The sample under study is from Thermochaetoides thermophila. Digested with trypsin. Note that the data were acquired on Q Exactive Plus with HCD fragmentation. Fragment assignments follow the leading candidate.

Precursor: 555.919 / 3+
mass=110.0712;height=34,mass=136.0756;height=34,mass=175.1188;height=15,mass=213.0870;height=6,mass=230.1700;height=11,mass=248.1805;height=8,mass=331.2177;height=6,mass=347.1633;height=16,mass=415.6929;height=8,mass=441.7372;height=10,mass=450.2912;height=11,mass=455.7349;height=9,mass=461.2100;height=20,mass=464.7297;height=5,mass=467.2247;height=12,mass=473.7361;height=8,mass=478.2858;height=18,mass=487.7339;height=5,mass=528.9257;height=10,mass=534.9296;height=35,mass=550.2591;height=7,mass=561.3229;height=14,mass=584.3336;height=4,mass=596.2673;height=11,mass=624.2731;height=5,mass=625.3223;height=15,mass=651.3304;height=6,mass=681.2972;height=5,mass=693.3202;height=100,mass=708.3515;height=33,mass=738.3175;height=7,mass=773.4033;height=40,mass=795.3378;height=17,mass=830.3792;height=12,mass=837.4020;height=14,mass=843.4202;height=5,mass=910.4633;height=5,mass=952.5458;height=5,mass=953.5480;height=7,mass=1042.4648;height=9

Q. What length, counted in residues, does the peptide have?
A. It has 16 residues.

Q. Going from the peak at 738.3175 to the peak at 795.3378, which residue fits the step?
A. Delta = 57.0203; match: glycine (G) (residue mass 57.0215).

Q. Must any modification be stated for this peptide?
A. Yes, this peptide carries a TMT 6/10/11-plex tag on the N-terminus.

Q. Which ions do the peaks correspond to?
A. 136.0756 imm(Y), 175.1188 y1, 230.1700 intact tag, 347.1633 y3, 461.2100 y5, 624.2731 y6, 651.3304 b5, 681.2972 y7, 708.3515 b6, 738.3175 y8, 795.3378 y9

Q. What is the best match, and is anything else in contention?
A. (+229.16)-SYGGGGYGGGYGGGDR (confidence 99%)

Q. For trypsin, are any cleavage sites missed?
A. No site was missed.

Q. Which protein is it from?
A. ATP-dependent RNA helicase DBP2 (DBP2, G0SFM2, Chaetomium thermophilum), residues 49 to 64.